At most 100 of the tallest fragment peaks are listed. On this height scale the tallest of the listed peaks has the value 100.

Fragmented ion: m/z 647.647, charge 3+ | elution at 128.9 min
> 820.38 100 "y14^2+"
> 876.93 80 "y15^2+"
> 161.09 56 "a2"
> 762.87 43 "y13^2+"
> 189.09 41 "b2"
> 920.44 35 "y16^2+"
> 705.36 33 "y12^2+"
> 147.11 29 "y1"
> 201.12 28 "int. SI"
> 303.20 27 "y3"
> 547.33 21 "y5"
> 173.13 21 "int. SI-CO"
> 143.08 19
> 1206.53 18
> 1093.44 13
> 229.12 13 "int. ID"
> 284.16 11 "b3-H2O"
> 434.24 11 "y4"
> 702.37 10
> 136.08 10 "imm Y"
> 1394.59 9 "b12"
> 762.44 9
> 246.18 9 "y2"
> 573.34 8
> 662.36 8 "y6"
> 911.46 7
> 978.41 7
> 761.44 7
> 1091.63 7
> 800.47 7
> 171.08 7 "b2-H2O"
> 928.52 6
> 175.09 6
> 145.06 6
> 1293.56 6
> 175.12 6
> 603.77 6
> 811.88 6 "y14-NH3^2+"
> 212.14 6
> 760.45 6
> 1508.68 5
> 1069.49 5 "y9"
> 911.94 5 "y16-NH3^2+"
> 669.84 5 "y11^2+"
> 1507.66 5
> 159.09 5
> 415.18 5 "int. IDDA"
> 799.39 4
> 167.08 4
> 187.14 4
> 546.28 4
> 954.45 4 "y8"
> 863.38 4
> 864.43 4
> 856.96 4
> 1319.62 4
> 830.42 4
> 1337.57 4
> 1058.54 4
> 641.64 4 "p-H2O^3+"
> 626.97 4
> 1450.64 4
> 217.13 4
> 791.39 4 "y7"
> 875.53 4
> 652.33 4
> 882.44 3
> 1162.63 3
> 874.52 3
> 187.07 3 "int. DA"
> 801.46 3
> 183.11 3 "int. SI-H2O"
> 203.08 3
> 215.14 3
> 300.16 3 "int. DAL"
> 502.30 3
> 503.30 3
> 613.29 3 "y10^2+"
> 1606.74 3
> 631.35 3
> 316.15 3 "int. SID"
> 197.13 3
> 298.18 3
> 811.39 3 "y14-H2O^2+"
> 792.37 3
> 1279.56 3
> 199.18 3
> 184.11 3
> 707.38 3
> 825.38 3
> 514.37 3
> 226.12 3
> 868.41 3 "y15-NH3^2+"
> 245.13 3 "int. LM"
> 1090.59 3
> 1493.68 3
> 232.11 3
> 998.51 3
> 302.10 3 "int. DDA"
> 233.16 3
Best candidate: TSIDDALRDYEDLMGVK
Est. probability: 99%
Competing matches: none close
Modified residues: none | Elemental formula: C82H133N21O31S | Calculated mass: 1939.9197 Da | Matched intensity: 68% | Bonds covered: 16 of 16 | Protein: Lamin (NEMVEDRAFT_v1g170348, A7SGD1) | Position in protein: 362-378 | Species: Nematostella vectensis | Neutral mass: 1939.919 Da | Residues whose order the peaks leave open: none

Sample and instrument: The sample analysed here came from Nematostella vectensis. The proteins had been digested by trypsin. Recorded with HCD fragmentation (instrument: Q Exactive).